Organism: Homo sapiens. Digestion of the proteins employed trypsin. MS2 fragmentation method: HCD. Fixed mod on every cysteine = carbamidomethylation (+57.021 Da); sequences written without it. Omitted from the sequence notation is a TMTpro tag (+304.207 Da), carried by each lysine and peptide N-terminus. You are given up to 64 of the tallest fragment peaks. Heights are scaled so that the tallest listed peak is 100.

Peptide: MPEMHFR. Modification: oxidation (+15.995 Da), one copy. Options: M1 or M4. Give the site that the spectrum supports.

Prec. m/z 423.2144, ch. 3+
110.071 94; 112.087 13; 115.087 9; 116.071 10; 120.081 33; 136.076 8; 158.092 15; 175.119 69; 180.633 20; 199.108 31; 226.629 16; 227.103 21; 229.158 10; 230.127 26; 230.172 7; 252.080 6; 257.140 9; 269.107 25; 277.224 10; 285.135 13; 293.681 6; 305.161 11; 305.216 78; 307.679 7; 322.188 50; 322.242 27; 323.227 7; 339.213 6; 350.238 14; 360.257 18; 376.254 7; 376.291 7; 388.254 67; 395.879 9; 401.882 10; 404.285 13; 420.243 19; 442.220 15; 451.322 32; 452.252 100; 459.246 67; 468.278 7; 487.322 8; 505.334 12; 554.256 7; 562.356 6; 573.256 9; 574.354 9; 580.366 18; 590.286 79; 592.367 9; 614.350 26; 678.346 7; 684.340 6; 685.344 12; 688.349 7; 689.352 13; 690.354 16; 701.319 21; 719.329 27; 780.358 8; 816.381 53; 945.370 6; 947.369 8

The fragment evidence, b1 at 452.252, y4 at 590.286 and y6 at 816.381, agrees with M1 but not with M4. M1 carries the modification: M(ox)PEMHFR.

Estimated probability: 99%
Ion assignments: 110.071 immonium H; 112.087 immonium R-NH3; 120.081 immonium F; 158.092 y1-NH3; 175.119 y1; 199.108 int. PE-CO; 227.103 int. PE; 230.127 y3^2+; 257.140 int. HF-CO; 269.107 int. MH; 285.135 int. HF; 305.161 y2-NH3; 305.216 tag ion; 322.188 y2; 401.882 prec-CH4SO^3+; 442.220 y3-NH3; 452.252 b1; 459.246 y3; 573.256 y4-NH3; 590.286 y4; 614.350 b3-CH4SO; 678.346 b3; 701.319 y5-H2O; 719.329 y5; 816.381 y6